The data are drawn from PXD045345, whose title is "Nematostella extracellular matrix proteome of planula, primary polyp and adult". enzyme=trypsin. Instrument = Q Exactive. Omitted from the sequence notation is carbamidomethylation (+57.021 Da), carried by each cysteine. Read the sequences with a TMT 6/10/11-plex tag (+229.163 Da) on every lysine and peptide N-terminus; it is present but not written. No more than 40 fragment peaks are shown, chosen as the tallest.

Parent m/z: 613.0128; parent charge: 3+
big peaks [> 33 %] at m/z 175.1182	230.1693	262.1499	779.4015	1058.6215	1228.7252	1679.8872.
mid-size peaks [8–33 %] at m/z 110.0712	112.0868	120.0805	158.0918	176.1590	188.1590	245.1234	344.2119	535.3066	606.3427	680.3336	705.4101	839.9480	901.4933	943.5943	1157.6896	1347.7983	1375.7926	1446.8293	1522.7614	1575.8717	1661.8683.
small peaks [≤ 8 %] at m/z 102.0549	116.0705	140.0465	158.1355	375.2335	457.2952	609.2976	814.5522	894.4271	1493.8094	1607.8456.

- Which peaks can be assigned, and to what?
  y1 +R 175.12, y2 +S 262.15, y5 +FAE 609.30, y6 +A 680.33, y7 +V 779.40, y8 +D 894.43, y11 +LKE 1493.81, b1 +N 344.21, b2 +L 457.30, b3 +K 814.55, b4 +E 943.59, b5 +D 1058.62, b6 +V 1157.69, b7 +A 1228.73, b8 +F 1375.79, b9 +A 1446.83, b10 +E 1575.87, y1-NH3 158.09, y2-NH3 245.12, a8 1347.80, imm E 102.05, imm R-NH3 112.09, imm F 120.08, cleaved tag 230.17

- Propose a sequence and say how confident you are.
  NLKEDVAFAESR
How sure: almost certain
Close rivals: none close

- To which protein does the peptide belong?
  Urease (NEMVEDRAFT_v1g98292, A7RYZ6), residues 598 to 609.

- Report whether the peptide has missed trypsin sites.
  Cleavage was missed after K3, for a total of 1.

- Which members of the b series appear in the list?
  b1, b2, b3, b4, b5, b6, b7, b8, b9 and b10.